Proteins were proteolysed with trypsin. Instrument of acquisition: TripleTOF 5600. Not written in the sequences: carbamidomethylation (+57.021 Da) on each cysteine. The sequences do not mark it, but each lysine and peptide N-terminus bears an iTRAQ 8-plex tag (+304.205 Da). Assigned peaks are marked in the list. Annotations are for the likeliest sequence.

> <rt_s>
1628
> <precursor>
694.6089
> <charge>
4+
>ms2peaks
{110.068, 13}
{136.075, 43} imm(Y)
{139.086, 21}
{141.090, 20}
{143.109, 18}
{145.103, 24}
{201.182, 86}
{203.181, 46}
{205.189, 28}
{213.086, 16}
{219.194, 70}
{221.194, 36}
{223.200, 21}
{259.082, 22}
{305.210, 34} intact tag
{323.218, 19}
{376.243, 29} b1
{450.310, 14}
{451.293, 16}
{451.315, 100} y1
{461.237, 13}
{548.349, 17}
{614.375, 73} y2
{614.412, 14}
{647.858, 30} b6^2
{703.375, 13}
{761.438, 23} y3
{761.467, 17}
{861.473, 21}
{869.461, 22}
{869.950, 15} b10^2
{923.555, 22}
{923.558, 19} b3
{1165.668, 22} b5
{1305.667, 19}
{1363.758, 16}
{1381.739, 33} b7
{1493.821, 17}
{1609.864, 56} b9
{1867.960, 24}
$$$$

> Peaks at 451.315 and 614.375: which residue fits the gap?
Taking the difference yields 163.060, in agreement with tyrosine (Y), residue mass 163.063.

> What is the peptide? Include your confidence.
AKDQNESLDEEM[Oxidation]FYK
Chance of being right: 0.99

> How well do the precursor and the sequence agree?
The calculated m/z equals 694.6123; accordingly, the error equals -4.9 ppm.

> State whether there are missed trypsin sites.
The enzyme failed to cut after K2, giving a count of 1.